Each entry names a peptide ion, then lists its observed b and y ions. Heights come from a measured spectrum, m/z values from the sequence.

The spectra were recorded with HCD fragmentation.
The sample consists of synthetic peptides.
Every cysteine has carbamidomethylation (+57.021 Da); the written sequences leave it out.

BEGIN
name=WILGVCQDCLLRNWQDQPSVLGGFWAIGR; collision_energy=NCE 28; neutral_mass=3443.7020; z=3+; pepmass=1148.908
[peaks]
175.119 : 53 [y1]
232.140 : 21 [y2]
300.171 : 100 [b2]
416.262 : 23 [y4]
602.341 : 15 [y5]
630.348 : 23 [y12++]
806.431 : 23 [y7]
863.452 : 78 [y8]
976.536 : 50 [y9]
1044.032 : 19 [y18++]
1075.605 : 18 [y10]
1100.574 : 23 [y19++]
1237.131 : 27 [y21++]
1259.690 : 98 [y12]
1294.645 : 15 [y22++]
1358.660 : 52 [b11]
1358.674 : 52 [y23++]
1387.748 : 45 [y13]
1438.690 : 100 [y24++]
1502.775 : 27 [y14]
1516.734 : 92 [y26++]
1573.277 : 58 [y27++]
END

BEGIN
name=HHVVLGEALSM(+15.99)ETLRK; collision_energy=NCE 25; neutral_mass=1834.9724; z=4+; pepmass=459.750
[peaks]
147.113 : 7 [y1]
237.135 : 10 [b4++]
275.125 : 16 [b2]
293.677 : 6 [b5++]
322.187 : 6 [b6++]
331.851 : 2 [y8+++]
374.194 : 30 [b3]
386.709 : 9 [b7++]
422.227 : 7 [b8++]
440.731 : 17 [y7++]
455.247 : 15 [y12+++]
473.262 : 65 [b4]
497.273 : 22 [y8++]
532.792 : 40 [y9++]
586.346 : 10 [b5]
597.313 : 21 [y10++]
625.824 : 100 [y11++]
643.367 : 8 [b6]
682.366 : 37 [y12++]
772.410 : 6 [b7]
880.456 : 7 [y7]
END

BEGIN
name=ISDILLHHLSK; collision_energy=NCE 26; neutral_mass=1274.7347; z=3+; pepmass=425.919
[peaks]
147.113 : 8 [y1]
201.123 : 13 [b2]
234.145 : 7 [y2]
242.648 : 1 [y4++]
311.177 : 2 [y5++]
316.150 : 11 [b3]
347.229 : 3 [y3]
367.719 : 2 [y6++]
424.261 : 10 [y7++]
429.234 : 6 [b4]
465.264 : 1 [b8++]
480.803 : 12 [y8++]
484.288 : 7 [y4]
538.317 : 29 [y9++]
542.318 : 2 [b5]
565.322 : 1 [b10++]
581.833 : 100 [y10++]
621.347 : 12 [y5]
734.431 : 11 [y6]
847.515 : 7 [y7]
929.520 : 3 [b8]
960.599 : 1 [y8]
END

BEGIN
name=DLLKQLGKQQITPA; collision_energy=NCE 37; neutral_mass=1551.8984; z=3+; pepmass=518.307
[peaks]
187.108 : 100 [y2]
229.118 : 22 [b2]
288.155 : 4 [y3]
342.202 : 5 [b3]
512.811 : 3 [b9++]
576.840 : 6 [b10++]
598.356 : 7 [b5]
711.440 : 5 [b6]
768.461 : 3 [b7]
955.557 : 3 [y9]
END

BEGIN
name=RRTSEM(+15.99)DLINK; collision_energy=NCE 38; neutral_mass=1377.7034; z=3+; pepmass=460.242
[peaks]
147.113 : 16 [y1]
261.156 : 12 [y2]
315.670 : 7 [b5++]
374.240 : 2 [y3]
389.187 : 3 [b6++]
446.701 : 100 [b7++]
503.243 : 14 [b8++]
559.785 : 2 [b9++]
616.806 : 2 [b10++]
630.332 : 2 [b5]
END

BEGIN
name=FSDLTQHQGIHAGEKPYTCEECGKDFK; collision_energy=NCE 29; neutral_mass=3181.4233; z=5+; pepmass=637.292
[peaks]
147.113 : 27 [y1]
235.108 : 32 [b2]
294.181 : 100 [y2]
350.135 : 28 [b3]
377.681 : 5 [y6++]
409.208 : 8 [y3]
511.883 : 10 [y12+++]
564.266 : 7 [b5]
564.278 : 7 [b10++]
594.325 : 14 [y5]
632.807 : 15 [b11++]
640.282 : 13 [y16+++]
685.968 : 12 [y17+++]
692.325 : 9 [b6]
724.337 : 13 [b19+++]
754.355 : 13 [y6]
761.358 : 10 [b14++]
767.352 : 23 [b20+++]
785.356 : 9 [y20+++]
831.042 : 15 [y21+++]
831.369 : 39 [y13++]
883.398 : 9 [y7]
907.411 : 11 [y23+++]
924.401 : 13 [y15++]
1012.440 : 9 [y8]
1012.459 : 9 [y26+++]
END